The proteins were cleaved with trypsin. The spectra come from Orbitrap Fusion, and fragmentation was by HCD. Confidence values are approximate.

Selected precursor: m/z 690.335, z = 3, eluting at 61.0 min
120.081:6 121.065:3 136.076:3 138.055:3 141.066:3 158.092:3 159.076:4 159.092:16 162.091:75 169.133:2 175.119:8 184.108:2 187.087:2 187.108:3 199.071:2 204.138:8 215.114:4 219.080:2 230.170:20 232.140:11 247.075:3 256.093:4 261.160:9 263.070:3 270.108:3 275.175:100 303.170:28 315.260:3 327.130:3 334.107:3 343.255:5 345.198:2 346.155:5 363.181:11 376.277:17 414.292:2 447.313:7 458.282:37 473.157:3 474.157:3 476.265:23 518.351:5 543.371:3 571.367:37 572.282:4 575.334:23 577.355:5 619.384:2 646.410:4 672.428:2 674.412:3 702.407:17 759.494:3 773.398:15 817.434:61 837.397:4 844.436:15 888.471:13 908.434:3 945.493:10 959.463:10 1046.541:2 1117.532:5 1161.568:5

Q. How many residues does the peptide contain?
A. 17 residues in total.

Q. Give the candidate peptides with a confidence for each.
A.
#1 [TMT6plex]-LDLMDAGTDAM[Oxidation]DVLMGR	firm, 99%

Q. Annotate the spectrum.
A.
mz,ion
141.07,GT-H2O internal
158.09,y1-NH3
159.08,GT internal
175.12,y1
215.11,y2-NH3
219.08,AM[Oxidation] internal
230.17,cleaved tag
232.14,y2
247.08,MD internal
263.07,M[Oxidation]D internal
315.26,a1
334.11,DAM[Oxidation] internal
343.26,b1
346.16,y3-NH3
363.18,y3
458.28,b2
476.27,y4
543.37,a3
571.37,b3
575.33,y5
674.41,a4
702.41,b4
773.40,y7-CH4SO
817.43,b5
837.40,y7
844.44,y8-CH4SO
888.47,b6
908.43,y8
945.49,b7
959.46,y9-CH4SO
1046.54,b8
1117.53,y11-CH4SO
1161.57,b9

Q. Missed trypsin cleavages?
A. No missed cleavages.